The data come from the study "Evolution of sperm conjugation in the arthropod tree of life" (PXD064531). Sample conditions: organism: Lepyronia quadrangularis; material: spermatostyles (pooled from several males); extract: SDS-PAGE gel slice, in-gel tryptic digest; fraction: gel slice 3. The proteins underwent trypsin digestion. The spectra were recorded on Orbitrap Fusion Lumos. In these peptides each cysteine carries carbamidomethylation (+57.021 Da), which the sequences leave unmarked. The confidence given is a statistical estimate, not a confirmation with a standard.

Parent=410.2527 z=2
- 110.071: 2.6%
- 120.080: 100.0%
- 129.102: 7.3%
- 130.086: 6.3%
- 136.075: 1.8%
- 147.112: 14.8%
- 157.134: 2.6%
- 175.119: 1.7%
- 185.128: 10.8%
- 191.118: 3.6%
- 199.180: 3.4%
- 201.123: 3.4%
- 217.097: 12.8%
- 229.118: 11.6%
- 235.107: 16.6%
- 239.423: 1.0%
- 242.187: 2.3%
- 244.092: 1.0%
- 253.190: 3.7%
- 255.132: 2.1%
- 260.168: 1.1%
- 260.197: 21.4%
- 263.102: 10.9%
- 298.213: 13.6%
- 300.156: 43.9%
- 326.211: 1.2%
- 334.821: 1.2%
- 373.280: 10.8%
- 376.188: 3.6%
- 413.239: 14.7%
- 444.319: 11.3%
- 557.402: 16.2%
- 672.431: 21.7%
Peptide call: FDIALIK - near certain, 99%
Mods: none
Molecular formula: C40H66N8O10
Theoretical neutral mass: 818.4902 Da
Error: +0.8 ppm
Explained intensity: 90%
Bond coverage: 6 of 6
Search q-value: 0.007
Protein match: Peptidase S1 domain-containing protein (g.2102, A0A1B6GAD4)
Position in protein: 125-131
Observed mass: 818.491 Da
Fragment matches: 120.080 is F immonium; 129.102 is y1-18; 130.086 is y1-17; 147.112 is y1; 157.134 is int. IA-28; 185.128 is int. IA; 201.123 is int. DI-28; 229.118 is int. DI; 235.107 is a2; 242.187 is y2-18; 260.197 is y2; 263.102 is b2; 298.213 is int. IAL; 300.156 is int. DIA; 373.280 is y3; 376.188 is b3; 413.239 is int. DIAL; 444.319 is y4; 557.402 is y5; 672.431 is y6